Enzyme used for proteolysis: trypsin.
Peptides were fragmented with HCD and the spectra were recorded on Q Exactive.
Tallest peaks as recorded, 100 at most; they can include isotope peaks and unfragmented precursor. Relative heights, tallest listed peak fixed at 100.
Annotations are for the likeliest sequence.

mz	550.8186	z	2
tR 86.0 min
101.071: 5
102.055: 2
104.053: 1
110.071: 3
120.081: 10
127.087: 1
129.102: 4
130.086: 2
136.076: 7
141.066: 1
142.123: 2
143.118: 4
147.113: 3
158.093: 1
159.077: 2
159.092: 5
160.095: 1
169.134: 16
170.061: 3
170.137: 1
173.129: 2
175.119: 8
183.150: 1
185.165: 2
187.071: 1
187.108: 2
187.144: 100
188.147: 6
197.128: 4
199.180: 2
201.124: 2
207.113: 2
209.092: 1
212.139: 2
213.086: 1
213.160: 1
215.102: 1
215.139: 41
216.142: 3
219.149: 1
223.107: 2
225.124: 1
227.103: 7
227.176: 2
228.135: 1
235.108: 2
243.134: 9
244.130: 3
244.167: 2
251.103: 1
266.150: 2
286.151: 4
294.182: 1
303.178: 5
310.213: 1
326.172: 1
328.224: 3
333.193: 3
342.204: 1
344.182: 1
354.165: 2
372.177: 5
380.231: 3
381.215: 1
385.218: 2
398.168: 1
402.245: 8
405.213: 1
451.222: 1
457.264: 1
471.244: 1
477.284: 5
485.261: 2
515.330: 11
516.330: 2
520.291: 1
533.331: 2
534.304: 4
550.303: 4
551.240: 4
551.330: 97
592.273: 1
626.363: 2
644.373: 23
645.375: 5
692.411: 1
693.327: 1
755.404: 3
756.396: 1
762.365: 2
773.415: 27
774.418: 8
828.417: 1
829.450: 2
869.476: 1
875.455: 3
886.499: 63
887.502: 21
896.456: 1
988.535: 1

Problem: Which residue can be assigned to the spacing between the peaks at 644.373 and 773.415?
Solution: A difference of 129.042 is observed; it matches glutamate (E), residue mass 129.043.

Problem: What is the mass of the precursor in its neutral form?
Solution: Neutral mass = 2 × (m/z − 1.00728) = 1099.623 Da.

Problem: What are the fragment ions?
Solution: 101.071 -> Imm-Q, 102.055 -> Imm-E, 158.093 -> y(1)-NH3, 175.119 -> y(1), 185.165 -> internal-LV-CO, 187.144 -> a(2), 188.147 -> a(2)+i, 197.128 -> b(2)-H2O, 199.180 -> internal-IL-CO, 213.160 -> internal-LV, 215.139 -> b(2), 216.142 -> b(2)+i, 225.124 -> internal-LE-H2O, 227.176 -> internal-IL, 228.135 -> internal-VQ, 243.134 -> internal-LE, 286.151 -> y(2)-NH3, 303.178 -> y(2), 310.213 -> b(3)-H2O, 328.224 -> b(3), 342.204 -> internal-ELV, 354.165 -> internal-LEE-H2O, 372.177 -> internal-LEE, 385.218 -> y(3)-NH3, 402.245 -> y(3), 457.264 -> b(4), 471.244 -> internal-EELV, 485.261 -> internal-ILEE, 515.330 -> y(4), 516.330 -> y(4)+i, 626.363 -> y(5)-H2O, 644.373 -> y(5), 645.375 -> y(5)+i, 755.404 -> y(6)-H2O, 773.415 -> y(6), 774.418 -> y(6)+i, 869.476 -> y(7)-NH3, 886.499 -> y(7), 887.502 -> y(7)+i

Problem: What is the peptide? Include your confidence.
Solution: TILEELVQR
Assignment confidence: almost certain